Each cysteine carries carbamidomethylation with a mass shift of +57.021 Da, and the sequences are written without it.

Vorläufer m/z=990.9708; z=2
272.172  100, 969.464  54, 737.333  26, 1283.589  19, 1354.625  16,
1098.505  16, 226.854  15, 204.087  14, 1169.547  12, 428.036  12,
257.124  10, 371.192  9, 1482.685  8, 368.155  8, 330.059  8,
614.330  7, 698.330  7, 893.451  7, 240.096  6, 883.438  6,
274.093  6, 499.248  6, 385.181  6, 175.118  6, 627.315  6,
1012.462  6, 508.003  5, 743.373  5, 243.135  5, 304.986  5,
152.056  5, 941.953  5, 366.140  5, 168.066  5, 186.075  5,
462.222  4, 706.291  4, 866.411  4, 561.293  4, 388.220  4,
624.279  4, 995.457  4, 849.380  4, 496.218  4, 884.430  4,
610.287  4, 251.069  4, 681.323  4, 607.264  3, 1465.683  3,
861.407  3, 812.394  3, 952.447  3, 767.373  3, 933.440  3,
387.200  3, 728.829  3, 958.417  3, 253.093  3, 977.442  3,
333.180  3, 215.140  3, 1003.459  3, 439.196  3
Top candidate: LEQQQANAEPEEQVDPR
How sure: 0.99
Other contenders: none
Chemical formula: C81H129N25O33; Mass error: +4.3 ppm; Share of listed intensity explained: 61%; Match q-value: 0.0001; Precursor neutral mass: 1979.927 Da
Peak assignments:
272.172  100 y2, 969.464  54 y8, 737.333  26 none, 1283.589  19 y11, 1354.625  16 y12,
1098.505  16 y9, 226.854  15 none, 204.087  14 none, 1169.547  12 y10, 428.036  12 none,
257.124  10 int QQ, 371.192  9 b3, 1482.685  8 y13, 368.155  8 none, 330.059  8 none,
614.330  7 y5, 698.330  7 none, 893.451  7 none, 240.096  6 none, 883.438  6 b8,
274.093  6 none, 499.248  6 b4, 385.181  6 int QQQ, 175.118  6 y1, 627.315  6 b5,
1012.462  6 b9, 508.003  5 none, 743.373  5 y6, 243.135  5 b2, 304.986  5 none,
152.056  5 none, 941.953  5 none, 366.140  5 none, 168.066  5 none, 186.075  5 none,
462.222  4 none, 706.291  4 none, 866.411  4 b8-NH3, 561.293  4 none, 388.220  4 none,
624.279  4 none, 995.457  4 b9-NH3, 849.380  4 none, 496.218  4 none, 884.430  4 none,
610.287  4 b5-NH3, 251.069  4 none, 681.323  4 b6-NH3, 607.264  3 none, 1465.683  3 y13-NH3,
861.407  3 none, 812.394  3 b7, 952.447  3 y8-NH3, 767.373  3 none, 933.440  3 none,
387.200  3 y3, 728.829  3 none, 958.417  3 none, 253.093  3 none, 977.442  3 none,
333.180  3 none, 215.140  3 a2, 1003.459  3 none, 439.196  3 none

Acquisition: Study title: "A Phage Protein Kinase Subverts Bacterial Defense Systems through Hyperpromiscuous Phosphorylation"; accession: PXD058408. Species: Escherichia coli. Sample conditions: material: cells. Digestion enzyme: trypsin. These are HCD spectra.